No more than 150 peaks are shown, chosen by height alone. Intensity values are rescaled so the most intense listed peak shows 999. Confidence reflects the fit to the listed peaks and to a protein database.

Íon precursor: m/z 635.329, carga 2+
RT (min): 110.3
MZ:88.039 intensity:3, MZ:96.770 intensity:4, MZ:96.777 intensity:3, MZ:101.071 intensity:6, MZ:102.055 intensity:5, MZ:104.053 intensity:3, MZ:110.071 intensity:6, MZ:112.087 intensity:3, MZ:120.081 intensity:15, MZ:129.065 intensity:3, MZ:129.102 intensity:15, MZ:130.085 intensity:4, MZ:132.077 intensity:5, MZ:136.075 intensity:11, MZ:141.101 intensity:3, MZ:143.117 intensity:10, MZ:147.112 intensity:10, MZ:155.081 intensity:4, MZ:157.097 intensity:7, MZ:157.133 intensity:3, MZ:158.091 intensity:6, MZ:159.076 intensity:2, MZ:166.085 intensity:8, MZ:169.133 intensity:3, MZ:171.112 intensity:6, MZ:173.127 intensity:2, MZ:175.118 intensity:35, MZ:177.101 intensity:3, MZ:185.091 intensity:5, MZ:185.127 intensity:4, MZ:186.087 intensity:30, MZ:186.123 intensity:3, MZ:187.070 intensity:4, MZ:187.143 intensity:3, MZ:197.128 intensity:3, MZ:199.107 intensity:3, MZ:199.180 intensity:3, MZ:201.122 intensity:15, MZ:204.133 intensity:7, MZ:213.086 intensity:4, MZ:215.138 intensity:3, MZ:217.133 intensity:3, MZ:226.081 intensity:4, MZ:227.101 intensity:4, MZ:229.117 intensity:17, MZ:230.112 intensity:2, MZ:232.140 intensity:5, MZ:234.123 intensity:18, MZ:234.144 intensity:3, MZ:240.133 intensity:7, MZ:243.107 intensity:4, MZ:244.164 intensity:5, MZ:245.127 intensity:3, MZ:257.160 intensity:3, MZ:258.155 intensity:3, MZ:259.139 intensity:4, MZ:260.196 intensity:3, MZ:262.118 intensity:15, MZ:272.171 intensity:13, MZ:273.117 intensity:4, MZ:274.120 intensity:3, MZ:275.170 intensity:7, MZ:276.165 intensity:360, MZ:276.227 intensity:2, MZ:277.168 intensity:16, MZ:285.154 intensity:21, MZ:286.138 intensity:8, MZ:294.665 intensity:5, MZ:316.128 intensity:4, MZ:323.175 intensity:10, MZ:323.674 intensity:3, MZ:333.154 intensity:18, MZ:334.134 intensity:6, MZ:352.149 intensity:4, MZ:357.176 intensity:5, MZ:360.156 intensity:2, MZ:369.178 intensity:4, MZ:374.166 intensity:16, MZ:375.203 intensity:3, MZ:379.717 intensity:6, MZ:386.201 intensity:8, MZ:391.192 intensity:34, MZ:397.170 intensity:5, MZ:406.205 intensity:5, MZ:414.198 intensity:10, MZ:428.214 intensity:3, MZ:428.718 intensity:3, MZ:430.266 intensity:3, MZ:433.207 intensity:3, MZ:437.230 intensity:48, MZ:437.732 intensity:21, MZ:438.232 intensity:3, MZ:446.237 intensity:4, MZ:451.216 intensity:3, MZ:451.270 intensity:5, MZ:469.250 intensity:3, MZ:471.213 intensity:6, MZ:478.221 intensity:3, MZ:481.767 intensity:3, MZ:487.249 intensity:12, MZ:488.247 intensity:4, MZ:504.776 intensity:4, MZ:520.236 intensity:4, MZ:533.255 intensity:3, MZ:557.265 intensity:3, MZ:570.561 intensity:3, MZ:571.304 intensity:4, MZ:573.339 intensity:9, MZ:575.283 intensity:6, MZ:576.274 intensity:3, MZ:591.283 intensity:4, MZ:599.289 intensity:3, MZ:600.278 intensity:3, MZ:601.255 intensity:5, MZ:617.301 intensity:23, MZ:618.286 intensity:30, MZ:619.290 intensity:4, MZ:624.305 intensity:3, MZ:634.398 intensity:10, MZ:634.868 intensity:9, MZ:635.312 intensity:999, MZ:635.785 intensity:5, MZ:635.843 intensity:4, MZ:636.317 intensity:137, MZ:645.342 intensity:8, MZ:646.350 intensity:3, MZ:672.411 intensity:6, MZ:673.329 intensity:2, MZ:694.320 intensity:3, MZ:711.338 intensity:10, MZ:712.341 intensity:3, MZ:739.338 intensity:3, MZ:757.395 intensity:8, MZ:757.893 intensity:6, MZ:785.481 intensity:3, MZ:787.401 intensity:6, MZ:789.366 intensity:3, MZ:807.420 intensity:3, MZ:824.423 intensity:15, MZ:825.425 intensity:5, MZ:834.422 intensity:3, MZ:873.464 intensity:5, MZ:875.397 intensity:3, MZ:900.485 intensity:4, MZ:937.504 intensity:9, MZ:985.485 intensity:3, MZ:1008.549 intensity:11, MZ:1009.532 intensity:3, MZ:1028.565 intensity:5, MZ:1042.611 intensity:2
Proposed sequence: NFAIISHPDAGK, 0.90
Modifications: none; Matched intensity: 8%; Bond coverage: 9 of 11; Precursor neutral mass: 1268.643 Da
Explained peaks: 147.112 is y1; 204.133 is y2; 275.170 is y3; 487.249 is y5; 624.305 is y6; 711.338 is y7; 824.423 is y8; 937.504 is y9; 469.250 is y9++; 1008.549 is y10; 504.776 is y10++; 262.118 is b2; 333.154 is b3; 446.237 is b4; 129.102 is y1-H2O; 130.085 is y1-NH3; 186.123 is y2-H2O; 257.160 is y3-H2O; 694.320 is y7-NH3; 316.128 is b3-NH3; 234.123 is a2; 88.039 is immonium D; 110.071 is immonium H; 120.081 is immonium F; 712.341 is y7 iso1; 825.425 is y8 iso1

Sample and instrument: Experimental condition: organism: Synechococcus; treatment: cyanophage infection. Proteolysis was carried out with trypsin. Spectra from Q Exactive, fragmentation method HCD.